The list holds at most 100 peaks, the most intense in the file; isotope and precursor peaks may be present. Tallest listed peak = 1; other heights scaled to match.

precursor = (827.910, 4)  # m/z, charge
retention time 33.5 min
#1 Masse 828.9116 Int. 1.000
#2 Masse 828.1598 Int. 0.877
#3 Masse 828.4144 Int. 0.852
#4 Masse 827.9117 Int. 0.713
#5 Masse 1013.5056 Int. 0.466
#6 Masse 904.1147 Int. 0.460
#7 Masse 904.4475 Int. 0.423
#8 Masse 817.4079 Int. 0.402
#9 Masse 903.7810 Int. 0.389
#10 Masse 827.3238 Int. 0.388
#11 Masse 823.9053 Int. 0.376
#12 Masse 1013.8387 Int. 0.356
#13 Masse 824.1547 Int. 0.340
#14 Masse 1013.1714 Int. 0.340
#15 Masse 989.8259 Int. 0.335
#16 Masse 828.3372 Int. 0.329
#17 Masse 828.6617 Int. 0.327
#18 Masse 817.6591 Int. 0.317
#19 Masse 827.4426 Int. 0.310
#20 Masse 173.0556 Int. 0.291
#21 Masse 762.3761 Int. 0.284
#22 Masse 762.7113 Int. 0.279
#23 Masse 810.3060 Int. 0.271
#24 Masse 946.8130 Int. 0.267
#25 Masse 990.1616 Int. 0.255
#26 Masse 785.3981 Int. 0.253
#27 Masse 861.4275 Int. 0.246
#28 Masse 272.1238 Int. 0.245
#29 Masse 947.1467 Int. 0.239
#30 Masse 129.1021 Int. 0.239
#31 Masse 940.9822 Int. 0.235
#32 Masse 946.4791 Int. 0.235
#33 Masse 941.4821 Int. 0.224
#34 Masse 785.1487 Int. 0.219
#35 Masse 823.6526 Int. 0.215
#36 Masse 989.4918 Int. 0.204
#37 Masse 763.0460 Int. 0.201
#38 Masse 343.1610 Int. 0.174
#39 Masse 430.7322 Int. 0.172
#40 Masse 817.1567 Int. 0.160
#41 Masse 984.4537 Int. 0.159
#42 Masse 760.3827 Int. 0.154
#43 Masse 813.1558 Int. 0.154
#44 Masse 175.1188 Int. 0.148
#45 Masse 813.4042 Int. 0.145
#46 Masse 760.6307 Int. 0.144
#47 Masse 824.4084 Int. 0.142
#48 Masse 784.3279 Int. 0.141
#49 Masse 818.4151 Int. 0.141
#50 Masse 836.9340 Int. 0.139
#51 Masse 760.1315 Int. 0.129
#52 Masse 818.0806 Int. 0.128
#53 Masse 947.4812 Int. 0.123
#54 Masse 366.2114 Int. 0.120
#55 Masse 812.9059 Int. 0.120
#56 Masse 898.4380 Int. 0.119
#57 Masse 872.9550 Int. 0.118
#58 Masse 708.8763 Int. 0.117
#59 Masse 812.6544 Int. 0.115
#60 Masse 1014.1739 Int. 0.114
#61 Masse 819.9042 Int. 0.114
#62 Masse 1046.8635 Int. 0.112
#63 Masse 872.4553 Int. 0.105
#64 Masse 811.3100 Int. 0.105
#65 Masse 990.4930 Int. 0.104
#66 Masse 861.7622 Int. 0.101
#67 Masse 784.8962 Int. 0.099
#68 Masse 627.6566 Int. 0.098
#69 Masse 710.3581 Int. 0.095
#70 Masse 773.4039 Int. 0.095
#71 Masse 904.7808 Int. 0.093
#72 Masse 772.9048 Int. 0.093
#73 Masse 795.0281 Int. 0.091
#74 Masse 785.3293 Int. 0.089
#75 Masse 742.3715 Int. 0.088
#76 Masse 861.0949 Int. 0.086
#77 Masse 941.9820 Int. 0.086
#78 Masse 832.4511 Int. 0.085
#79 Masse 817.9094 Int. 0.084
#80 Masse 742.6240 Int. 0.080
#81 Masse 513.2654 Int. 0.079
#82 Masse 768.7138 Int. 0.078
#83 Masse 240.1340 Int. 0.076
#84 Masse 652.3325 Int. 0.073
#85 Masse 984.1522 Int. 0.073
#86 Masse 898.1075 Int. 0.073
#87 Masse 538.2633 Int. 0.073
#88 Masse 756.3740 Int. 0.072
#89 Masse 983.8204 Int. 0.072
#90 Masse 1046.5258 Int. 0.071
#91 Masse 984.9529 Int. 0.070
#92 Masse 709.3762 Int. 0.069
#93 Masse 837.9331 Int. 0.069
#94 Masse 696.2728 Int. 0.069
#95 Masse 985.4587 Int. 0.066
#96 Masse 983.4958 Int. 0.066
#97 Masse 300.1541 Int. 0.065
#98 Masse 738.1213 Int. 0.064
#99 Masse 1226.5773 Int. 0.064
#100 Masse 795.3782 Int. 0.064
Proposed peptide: (carb)-EVAEKQEATRQDHAQQLATAAEEREASLR
Match confidence: 0.99
Modifications: carbamylation on the N-terminus | Elemental formula: C134H222N46O52 | Explained intensity: 61% | Backbone bonds with an ion: 17 of 28 | Neutral mass: 3307.611 Da | Order taken from the database: A8-D12, A18-A21, R24-L28
Peak assignments: 173.0556 is b1, 175.1188 is y1, 272.1238 is b2, 300.1541 is internal-VAE, 343.1610 is b3, 366.2114 is y6(2+), 430.7322 is y7(2+), 627.6566 is y17(3+), 652.3325 is y12(2+), 708.8763 is y13(2+), 709.3762 is y13(2+) M+1, 742.3715 is y26(4+), 742.6240 is y26(4+) M+1, 760.1315 is y27(4+), 760.3827 is y27(4+) M+1, 760.6307 is y27(4+) M+2, 772.9048 is y14(2+), 773.4039 is y14(2+) M+1, 784.8962 is y28(4+), 785.1487 is y28(4+) M+1, 785.3981 is y28(4+) M+2, 818.0806 is y22(3+), 818.4151 is y22(3+) M+1, 823.6526 is precursor-NH3(4+), 823.9053 is precursor-NH3(4+) M+1, 824.1547 is precursor-NH3(4+) M+2, 824.4084 is precursor-NH3(4+) M+3, 827.9117 is precursor(4+), 828.1598 is precursor(4+) M+1, 828.4144 is precursor(4+) M+2, 828.6617 is precursor(4+) M+3, 836.9340 is y15(2+), 861.0949 is y23(3+), 861.4275 is y23(3+) M+1, 861.7622 is y23(3+) M+2, 872.4553 is y16(2+), 872.9550 is y16(2+) M+1, 903.7810 is y24(3+), 904.1147 is y24(3+) M+1, 904.4475 is y24(3+) M+2, 904.7808 is y24(3+) M+3, 940.9822 is y17(2+), 941.4821 is y17(2+) M+1, 941.9820 is y17(2+) M+2, 946.4791 is y25(3+), 946.8130 is y25(3+) M+1, 947.1467 is y25(3+) M+2, 947.4812 is y25(3+) M+3, 989.4918 is y8, 990.4930 is y8 M+1, 1013.1714 is y27(3+), 1013.5056 is y27(3+) M+1, 1013.8387 is y27(3+) M+2, 1014.1739 is y27(3+) M+3

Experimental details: Origin (species): Homo sapiens. Sample details: clinical group: histologically normal; time: adult; material: natural killer cells; extract: basic reversed-phase peptide fractionation; method: basic reversed-phase fractionation, LTQ Orbitrap Elite; fraction: 16. Proteolysis: trypsin. Fragmentation | HCD.